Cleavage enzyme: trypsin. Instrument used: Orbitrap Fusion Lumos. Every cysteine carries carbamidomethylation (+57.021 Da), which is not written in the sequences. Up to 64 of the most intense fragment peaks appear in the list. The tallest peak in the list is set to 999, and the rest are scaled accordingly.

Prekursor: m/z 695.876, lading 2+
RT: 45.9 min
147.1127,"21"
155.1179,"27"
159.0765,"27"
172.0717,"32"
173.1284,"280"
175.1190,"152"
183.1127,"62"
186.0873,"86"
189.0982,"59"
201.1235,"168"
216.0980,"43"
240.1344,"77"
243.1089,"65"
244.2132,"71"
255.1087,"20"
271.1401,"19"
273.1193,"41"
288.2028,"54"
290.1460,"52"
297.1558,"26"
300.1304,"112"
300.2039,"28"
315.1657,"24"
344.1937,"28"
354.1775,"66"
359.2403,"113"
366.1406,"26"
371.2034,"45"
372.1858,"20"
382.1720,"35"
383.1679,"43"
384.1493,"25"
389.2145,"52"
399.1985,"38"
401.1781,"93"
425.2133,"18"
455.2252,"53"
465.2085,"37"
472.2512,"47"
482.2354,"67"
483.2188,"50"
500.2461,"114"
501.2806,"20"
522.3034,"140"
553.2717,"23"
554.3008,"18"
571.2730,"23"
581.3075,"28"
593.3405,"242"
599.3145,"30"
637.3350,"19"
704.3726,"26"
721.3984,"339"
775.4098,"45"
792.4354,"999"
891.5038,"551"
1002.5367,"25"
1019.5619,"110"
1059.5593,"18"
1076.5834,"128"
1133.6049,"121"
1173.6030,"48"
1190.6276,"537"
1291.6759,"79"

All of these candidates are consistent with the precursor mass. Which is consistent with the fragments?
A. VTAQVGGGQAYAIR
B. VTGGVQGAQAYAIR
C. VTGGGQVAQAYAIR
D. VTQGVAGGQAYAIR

Best fit: C

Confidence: 99%
Annotated peaks:
* 175.1190 = y_1
* 288.2028 = y_2
* 359.2403 = y_3
* 522.3034 = y_4
* 593.3405 = y_5
* 721.3984 = y_6
* 792.4354 = y_7
* 891.5038 = y_8
* 1019.5619 = y_9
* 1076.5834 = y_10
* 1133.6049 = y_11
* 1190.6276 = y_12
* 1291.6759 = y_13
* 201.1235 = b_2
* 315.1657 = b_4
* 372.1858 = b_5
* 500.2461 = b_6
* 599.3145 = b_7
* 704.3726 = y_6-NH3
* 775.4098 = y_7-NH3
* 1002.5367 = y_9-NH3
* 1059.5593 = y_10-NH3
* 1173.6030 = y_12-NH3
* 637.3350 = y_13-H2O++
* 183.1127 = b_2-H2O
* 240.1344 = b_3-H2O
* 297.1558 = b_4-H2O
* 354.1775 = b_5-H2O
* 482.2354 = b_6-H2O
* 483.2188 = b_6-NH3
* 581.3075 = b_7-H2O
* 173.1284 = a_2
* 344.1937 = a_5
* 472.2512 = a_6
* 159.0765 = internal TG
* 172.0717 = internal GGG
* 186.0873 = internal GQ
* 216.0980 = internal TGG
* 243.1089 = internal GGQ
* 271.1401 = internal AQA
* 273.1193 = internal TGGG
* 300.1304 = internal GGGQ